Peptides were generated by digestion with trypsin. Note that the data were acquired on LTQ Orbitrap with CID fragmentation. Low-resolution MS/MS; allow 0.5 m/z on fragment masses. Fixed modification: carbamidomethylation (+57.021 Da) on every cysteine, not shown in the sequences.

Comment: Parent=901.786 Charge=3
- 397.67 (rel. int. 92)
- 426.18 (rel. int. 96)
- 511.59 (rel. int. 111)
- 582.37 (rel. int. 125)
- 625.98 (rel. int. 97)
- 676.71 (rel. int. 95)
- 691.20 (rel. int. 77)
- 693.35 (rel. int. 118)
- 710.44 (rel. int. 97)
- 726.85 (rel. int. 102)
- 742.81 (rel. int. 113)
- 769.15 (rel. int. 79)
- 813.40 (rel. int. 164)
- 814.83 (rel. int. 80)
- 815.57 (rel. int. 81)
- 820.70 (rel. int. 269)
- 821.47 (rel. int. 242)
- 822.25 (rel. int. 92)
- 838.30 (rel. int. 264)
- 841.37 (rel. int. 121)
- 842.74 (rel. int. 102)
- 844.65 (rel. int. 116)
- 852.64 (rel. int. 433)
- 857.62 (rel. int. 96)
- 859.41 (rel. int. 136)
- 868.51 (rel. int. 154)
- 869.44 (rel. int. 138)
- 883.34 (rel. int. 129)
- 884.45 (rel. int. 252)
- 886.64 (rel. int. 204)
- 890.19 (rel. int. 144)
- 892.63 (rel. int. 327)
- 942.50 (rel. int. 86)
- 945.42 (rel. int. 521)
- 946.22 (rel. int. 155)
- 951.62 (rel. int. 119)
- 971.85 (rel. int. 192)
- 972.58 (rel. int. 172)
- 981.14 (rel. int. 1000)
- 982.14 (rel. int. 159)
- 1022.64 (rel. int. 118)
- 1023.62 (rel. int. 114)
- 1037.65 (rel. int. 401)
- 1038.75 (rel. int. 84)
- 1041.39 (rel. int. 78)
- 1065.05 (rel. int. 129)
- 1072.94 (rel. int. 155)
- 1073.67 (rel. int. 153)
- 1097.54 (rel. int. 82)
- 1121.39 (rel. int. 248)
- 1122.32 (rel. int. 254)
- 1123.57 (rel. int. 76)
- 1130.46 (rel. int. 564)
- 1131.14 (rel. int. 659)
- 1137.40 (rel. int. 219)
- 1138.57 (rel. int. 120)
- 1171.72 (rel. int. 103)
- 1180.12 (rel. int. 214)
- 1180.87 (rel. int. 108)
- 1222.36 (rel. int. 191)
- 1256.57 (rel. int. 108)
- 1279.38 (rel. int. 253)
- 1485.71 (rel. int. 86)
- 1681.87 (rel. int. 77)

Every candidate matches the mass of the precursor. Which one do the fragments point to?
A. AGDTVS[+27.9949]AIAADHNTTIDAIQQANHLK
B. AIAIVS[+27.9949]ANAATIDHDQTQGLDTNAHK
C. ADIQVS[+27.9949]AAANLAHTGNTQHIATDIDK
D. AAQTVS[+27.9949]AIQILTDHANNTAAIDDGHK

A - AGDTVS[+27.9949]AIAADHNTTIDAIQQANHLK. Matched b and y ions stand at 23 for A, 1 for B, 2 for C and 3 for D.

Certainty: probable
Marked peaks: b5-H2O (426.18), y5 (582.37), y11++ or b13++ (625.98), b14++ (676.71), y6 (710.44), y13++ (726.85), y23-H2O+++ (814.83), b24+++ (815.57), y7 (838.30), b17++ (841.37), y15++ (852.64), y17++ (945.42), y8 (951.62), y18++ (981.14), y9 (1022.64), y19++ (1037.65), y20++ (1072.94), y21++ (1130.46), y10 or b12 (1137.40), y22++ (1180.12), b24++ (1222.36), b17 (1681.87)